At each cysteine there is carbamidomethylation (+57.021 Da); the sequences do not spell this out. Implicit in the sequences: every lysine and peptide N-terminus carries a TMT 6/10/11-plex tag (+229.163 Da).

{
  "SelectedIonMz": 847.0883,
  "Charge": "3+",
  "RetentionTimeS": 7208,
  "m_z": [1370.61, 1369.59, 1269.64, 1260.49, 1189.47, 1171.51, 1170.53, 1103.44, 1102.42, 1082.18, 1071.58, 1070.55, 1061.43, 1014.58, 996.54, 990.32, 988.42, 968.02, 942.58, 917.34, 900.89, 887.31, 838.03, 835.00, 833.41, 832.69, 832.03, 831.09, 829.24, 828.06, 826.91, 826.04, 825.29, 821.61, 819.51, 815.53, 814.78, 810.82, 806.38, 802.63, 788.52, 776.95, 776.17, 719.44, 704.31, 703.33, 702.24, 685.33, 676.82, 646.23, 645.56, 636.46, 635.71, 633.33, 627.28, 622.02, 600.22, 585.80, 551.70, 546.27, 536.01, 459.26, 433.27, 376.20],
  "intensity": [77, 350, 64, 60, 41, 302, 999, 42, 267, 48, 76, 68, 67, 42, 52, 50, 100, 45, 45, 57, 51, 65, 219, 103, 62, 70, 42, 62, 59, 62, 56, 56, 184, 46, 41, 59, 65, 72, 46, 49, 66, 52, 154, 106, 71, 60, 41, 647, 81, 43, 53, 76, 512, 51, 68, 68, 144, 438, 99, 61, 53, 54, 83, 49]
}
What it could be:
#1 GNAGDCLANPAVPWGQGVEIER (90%)
Modified residues: only the fixed ones
Error: -2.3 ppm
Explained intensity: 62%
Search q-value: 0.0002
Observed mass: 2538.243 Da
Stretches of unproven order: G1-L7, P13-W14, G15-Q16, G17-V18, E19-R22
Peak assignments: 546.27: y4, 551.70: b9^2, 585.80: y10^2, 600.22: b10^2, 635.71: b11^2 or y11^2, 676.82: b12-H2O^2 or b12-NH3^2, 685.33: b12^2, 702.24: y6, 719.44: y13^2, 776.17: y14^2 or a6, 887.31: y8, 917.34: b7, 988.42: b8, 1102.42: b9, 1103.44: b9 isotope, 1170.53: y10, 1171.51: y10 isotope, 1269.64: y11, 1369.59: b12, 1370.61: b12 isotope

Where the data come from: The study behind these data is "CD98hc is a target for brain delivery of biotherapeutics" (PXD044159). Sample source (organism): Homo sapiens. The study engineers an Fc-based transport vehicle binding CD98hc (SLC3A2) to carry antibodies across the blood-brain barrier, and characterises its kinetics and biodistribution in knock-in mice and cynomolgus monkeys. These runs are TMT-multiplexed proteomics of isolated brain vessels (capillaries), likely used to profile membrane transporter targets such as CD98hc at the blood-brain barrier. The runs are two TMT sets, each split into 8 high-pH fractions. Proteins were cut into peptides with trypsin. Acquired on Orbitrap Fusion with CID. The fragment scans are low resolution (about ±0.5 m/z).